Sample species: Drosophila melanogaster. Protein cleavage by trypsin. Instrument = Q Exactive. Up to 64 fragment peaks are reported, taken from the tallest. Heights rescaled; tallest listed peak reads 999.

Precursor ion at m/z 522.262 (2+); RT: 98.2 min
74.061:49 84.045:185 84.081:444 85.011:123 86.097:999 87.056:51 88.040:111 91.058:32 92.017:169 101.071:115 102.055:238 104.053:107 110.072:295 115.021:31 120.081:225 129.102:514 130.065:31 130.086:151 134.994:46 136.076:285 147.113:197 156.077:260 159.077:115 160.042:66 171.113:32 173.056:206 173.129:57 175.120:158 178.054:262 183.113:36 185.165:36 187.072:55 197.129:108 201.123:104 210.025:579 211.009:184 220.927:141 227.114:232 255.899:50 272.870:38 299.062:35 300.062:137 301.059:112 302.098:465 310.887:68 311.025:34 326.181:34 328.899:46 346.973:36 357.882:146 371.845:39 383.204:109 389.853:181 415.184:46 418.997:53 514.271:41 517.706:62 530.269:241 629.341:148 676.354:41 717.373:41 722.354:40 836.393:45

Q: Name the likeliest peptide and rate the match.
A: DGEIVFGVAH
P(correct): 0.99
Alternatives: none close

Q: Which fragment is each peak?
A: 156.077 is y1; 227.114 is y2; 326.181 is y3; 383.204 is y4; 530.269 is y5; 629.341 is y6; 173.056 is b2; 302.098 is b3; 415.184 is b4; 88.040 is a1; 84.045 is E-H2O immonium; 86.097 is L/I immonium; 102.055 is E immonium; 110.072 is H immonium; 120.081 is F immonium

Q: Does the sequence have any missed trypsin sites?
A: Zero missed sites.

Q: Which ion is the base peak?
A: The m/z 86.097 peak is L/I immonium, meaning the immonium ion of leucine or isoleucine.

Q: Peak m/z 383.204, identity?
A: mz=383.204; ion=y4; description=the last 4 residues (GVAH), charge 1+

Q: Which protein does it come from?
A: Small ribosomal subunit protein uS11A (RpS14a, C0HKA0), residues 23 to 32.